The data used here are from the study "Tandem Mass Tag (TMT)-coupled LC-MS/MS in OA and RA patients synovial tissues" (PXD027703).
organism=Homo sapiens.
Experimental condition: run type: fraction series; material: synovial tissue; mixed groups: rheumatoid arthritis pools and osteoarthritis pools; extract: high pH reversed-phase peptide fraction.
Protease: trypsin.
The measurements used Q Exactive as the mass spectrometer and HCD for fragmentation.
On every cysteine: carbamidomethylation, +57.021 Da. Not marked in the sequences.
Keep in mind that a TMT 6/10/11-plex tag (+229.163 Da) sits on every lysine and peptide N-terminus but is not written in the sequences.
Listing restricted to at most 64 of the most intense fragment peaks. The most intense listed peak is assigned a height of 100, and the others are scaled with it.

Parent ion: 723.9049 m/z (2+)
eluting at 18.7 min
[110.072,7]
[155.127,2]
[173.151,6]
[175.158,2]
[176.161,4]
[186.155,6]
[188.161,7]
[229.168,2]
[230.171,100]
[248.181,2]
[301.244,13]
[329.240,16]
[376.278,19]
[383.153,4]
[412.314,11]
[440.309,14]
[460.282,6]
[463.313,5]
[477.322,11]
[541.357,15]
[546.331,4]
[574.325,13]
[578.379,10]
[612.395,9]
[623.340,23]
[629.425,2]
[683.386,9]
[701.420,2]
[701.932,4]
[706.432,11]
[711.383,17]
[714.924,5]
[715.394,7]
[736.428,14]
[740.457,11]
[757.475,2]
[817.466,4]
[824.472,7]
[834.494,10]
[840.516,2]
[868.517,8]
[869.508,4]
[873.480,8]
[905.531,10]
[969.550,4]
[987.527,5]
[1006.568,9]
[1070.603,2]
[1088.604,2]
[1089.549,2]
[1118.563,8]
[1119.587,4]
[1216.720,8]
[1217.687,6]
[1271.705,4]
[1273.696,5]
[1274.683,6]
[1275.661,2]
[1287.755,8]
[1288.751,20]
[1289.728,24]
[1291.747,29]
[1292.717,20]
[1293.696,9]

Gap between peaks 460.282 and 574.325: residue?
The gap equals 114.043 and corresponds to asparagine (N), which has a residue mass of 114.043.

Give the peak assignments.
m/z 110.072: imm(H)
m/z 230.171: whole tag
m/z 301.244: a1
m/z 329.240: b1
m/z 376.278: y1
m/z 383.153: int(MNH)
m/z 460.282: b2
m/z 463.313: y2
m/z 546.331: a3
m/z 574.325: b3
m/z 623.340: y3
m/z 683.386: a4
m/z 711.383: b4
m/z 715.394: precursor-NH3++
m/z 736.428: y4
m/z 824.472: b5
m/z 873.480: y5
m/z 987.527: y6
m/z 1118.563: y7

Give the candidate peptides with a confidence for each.
VMNHICSK
How sure: very high

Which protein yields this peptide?
Afamin (AFM, P43652), residues 284 to 291.